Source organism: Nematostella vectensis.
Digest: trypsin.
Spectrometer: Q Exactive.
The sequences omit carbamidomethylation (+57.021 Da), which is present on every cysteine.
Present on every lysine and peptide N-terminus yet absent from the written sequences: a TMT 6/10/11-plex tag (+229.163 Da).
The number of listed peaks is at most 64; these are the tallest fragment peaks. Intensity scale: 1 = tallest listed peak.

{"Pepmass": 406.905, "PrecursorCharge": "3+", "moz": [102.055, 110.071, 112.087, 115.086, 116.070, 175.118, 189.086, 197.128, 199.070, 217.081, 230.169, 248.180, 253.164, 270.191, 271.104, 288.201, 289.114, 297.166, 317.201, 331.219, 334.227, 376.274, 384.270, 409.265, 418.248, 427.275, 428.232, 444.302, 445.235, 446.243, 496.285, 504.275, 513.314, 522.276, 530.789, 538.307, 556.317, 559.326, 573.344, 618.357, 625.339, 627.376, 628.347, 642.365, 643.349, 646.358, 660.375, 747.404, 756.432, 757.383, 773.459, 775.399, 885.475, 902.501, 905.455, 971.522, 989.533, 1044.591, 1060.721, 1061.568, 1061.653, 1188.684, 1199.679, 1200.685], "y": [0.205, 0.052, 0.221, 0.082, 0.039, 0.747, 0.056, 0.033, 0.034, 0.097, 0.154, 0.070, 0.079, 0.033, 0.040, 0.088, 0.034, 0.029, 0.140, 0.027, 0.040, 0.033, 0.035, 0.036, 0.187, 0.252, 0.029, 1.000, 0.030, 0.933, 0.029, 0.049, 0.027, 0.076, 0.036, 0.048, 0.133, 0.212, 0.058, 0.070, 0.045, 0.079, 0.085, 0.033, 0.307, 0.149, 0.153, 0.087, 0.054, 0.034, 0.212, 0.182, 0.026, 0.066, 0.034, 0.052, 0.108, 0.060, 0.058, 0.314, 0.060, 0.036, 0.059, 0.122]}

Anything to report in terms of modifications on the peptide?
No reportable modification.

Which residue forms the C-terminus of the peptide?
R, arginine.

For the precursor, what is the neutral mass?
1217.693 Da. Working: subtract the proton mass 1.00728 from the m/z, then multiply by 3.

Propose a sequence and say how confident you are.
SEISELRR
P(correct): 99%

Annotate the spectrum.
102.055 [imm(E)]; 112.087 [imm(R-17)]; 175.118 [y1]; 189.086 [int SE-28]; 199.070 [int SE-18]; 217.081 [int SE]; 230.169 [intact tag]; 270.191 [int LR]; 317.201 [b1]; 331.219 [y2]; 418.248 [a2]; 427.275 [y3-17]; 428.232 [b2-18]; 444.302 [y3]; 446.243 [b2]; 556.317 [y4-17]; 559.326 [b3]; 573.344 [y4]; 628.347 [b4-18]; 642.365 [y5-18]; 643.349 [y5-17]; 646.358 [b4]; 660.375 [y5]; 747.404 [a5]; 756.432 [y6-17]; 757.383 [b5-18]; 773.459 [y6]; 775.399 [b5]; 885.475 [y7-17]; 902.501 [y7]; 1044.591 [b7]

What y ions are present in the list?
y1, y2, y3, y4, y5, y6 and y7.

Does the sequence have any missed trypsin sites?
1; cleavage was missed after R7.